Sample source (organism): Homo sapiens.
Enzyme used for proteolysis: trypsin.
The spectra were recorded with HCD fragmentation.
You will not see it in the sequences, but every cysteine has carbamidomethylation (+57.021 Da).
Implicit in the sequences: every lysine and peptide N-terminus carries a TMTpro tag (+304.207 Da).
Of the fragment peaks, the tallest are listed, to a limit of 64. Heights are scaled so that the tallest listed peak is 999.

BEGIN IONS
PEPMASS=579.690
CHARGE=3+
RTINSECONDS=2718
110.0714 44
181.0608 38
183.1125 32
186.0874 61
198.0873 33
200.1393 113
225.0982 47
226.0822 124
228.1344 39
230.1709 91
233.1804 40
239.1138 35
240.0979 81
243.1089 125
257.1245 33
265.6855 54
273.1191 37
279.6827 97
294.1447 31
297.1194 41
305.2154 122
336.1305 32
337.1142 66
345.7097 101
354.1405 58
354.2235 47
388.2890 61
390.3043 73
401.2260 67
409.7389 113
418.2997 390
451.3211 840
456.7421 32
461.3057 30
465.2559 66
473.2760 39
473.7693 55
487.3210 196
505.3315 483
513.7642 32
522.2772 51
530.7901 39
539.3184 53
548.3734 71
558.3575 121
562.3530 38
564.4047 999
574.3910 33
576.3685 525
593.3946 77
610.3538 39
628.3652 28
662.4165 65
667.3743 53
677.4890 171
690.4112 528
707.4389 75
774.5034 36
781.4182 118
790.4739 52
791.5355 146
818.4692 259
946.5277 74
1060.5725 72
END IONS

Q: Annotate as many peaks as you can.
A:
186.0874	AN internal
200.1393	NI-CO internal
228.1344	NI internal
243.1089	NQ internal
257.1245	QQ internal
273.1191	SAN internal
305.2154	intact tag
390.3043	a1
418.2997	b1
451.3211	y1
487.3210	b2-H2O
505.3315	b2
548.3734	a3
558.3575	b3-H2O
564.4047	y2
576.3685	b3
662.4165	a4
677.4890	y3
690.4112	b4
774.5034	y4-NH3
790.4739	a5
791.5355	y4
818.4692	b5
946.5277	b6
1060.5725	b7

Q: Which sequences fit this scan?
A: {"LSANQQNILK": 0.99}

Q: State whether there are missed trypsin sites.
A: No missed sites.

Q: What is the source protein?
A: Transmembrane protein 33 (TMEM33, P57088), residues 149 to 158.

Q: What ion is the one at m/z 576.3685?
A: m/z 576.3685 is identified as b3, representing the first 3 residues (LSA), charge 1+.